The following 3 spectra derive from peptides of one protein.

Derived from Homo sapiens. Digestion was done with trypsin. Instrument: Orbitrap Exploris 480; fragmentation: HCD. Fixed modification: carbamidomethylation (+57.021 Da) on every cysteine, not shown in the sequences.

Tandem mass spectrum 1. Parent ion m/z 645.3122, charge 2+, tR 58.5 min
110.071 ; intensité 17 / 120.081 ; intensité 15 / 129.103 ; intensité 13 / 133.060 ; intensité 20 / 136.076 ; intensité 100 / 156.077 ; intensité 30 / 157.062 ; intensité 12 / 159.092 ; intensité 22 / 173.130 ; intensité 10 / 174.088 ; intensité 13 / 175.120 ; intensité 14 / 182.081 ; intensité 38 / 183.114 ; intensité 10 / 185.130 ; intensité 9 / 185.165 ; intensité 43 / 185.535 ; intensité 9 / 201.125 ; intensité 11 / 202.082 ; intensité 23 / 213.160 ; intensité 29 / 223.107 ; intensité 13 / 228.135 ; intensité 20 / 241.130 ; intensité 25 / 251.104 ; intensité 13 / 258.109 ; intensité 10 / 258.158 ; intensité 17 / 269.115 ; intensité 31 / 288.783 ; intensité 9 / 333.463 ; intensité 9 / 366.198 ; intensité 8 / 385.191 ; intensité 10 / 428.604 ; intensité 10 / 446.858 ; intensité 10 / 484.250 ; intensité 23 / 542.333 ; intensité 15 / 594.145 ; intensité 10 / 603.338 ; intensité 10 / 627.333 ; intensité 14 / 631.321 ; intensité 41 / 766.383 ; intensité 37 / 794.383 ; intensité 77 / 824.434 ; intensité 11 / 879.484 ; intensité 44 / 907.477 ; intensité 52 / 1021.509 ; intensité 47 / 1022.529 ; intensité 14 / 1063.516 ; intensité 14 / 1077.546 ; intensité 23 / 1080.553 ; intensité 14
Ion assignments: imm F at 120.081; imm Y at 136.076; int. NS-CO at 174.088; y1 at 182.081; int. NS at 202.082; int. LN at 228.135; b2-NH3 at 241.130; y2-H2O at 251.104; b2 at 258.158; y2 at 269.115; b4 at 484.250; b5 at 631.321; b6 at 794.383; b7 at 907.477; b8 at 1021.509
Proposed peptides:
  TRPEFYLNSY	almost certain, 99%

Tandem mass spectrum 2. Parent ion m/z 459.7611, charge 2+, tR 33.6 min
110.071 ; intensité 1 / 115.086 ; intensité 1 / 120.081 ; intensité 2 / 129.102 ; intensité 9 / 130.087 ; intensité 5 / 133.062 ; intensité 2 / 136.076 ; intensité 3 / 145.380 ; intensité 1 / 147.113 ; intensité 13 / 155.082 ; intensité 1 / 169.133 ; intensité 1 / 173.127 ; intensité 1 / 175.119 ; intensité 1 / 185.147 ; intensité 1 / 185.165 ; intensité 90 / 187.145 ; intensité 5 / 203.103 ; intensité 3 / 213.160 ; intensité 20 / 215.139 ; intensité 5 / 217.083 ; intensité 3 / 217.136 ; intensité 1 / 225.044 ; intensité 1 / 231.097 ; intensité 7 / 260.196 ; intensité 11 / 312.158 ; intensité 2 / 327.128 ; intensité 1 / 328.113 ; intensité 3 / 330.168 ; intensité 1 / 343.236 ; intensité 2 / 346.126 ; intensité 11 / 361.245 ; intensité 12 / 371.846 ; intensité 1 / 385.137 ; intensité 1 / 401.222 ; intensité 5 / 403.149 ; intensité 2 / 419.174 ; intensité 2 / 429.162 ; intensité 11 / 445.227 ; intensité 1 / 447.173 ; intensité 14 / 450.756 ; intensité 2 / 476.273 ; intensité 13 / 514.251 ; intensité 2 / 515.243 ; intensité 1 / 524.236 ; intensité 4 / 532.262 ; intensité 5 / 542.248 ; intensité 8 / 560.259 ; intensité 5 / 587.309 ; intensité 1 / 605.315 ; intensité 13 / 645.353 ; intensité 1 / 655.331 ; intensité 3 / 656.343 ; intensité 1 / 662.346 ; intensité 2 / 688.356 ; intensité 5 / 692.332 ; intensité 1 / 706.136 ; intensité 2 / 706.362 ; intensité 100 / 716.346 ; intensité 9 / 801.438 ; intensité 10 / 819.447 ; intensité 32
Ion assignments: y1-H2O at 129.102; y1-NH3 at 130.087; y1 at 147.113; a2 at 185.165; int. LT-CO at 187.145; int. TE-CO at 203.103; b2 at 213.160; int. LT at 215.139; int. DT at 217.083; int. TE at 231.097; y2 at 260.196; int. DTL-H2O at 312.158; int. TED-H2O at 328.113; int. DTL at 330.168; y3-H2O at 343.236; int. TED at 346.126; y3 at 361.245; y7-H2O^2 at 401.222; int. TEDT at 447.173; precursor-H2O^2 at 450.756; y4 at 476.273; y5-H2O at 587.309; y5 at 605.315; y6-H2O at 688.356; y6 at 706.362; y7-H2O at 801.438; y7 at 819.447
Proposed peptides:
  VLTEDTLK	almost certain, 99%

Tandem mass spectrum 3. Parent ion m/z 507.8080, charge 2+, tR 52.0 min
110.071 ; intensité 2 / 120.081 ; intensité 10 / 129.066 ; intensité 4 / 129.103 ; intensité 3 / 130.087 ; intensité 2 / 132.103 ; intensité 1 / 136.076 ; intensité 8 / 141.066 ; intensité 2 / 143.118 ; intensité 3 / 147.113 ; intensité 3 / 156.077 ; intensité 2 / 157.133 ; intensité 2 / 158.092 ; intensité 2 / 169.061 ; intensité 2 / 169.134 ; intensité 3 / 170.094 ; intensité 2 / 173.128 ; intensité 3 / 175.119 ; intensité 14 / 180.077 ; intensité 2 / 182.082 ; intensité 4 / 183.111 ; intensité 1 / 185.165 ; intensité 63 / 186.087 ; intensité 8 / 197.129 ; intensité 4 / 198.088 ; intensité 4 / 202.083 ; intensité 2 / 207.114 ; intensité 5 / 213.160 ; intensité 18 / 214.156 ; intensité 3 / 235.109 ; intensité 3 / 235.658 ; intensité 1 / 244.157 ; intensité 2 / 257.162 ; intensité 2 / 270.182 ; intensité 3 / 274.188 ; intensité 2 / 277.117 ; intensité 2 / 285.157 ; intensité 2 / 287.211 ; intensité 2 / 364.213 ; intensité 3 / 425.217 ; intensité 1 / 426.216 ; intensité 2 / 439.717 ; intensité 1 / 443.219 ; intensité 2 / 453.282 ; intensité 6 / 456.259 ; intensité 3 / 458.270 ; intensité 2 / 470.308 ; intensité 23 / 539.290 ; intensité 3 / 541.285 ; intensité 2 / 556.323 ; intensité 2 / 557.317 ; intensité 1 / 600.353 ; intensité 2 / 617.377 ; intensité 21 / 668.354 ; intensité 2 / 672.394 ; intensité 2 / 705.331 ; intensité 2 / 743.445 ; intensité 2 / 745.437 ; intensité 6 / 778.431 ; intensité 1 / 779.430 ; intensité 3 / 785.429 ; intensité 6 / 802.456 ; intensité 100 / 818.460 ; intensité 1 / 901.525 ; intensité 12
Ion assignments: imm F at 120.081; y1-NH3 at 158.092; int. PV-CO at 169.134; y1 at 175.119; a2 at 185.165; int. GQ at 186.087; int. PV at 197.129; b2 at 213.160; y4^2 at 235.658; y2-NH3 at 257.162; b3 at 270.182; y2 at 274.188; int. VGQ at 285.157; y4-NH3 at 453.282; y4 at 470.308; y5-NH3 at 600.353; y5 at 617.377; y6 at 745.437; y7-NH3 at 785.429; y7 at 802.456; y8 at 901.525
Proposed peptides:
  LVGQFPVVR	almost certain, 99%

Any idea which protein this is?
Collagen alpha-3(VI) chain (COL6A3, P12111).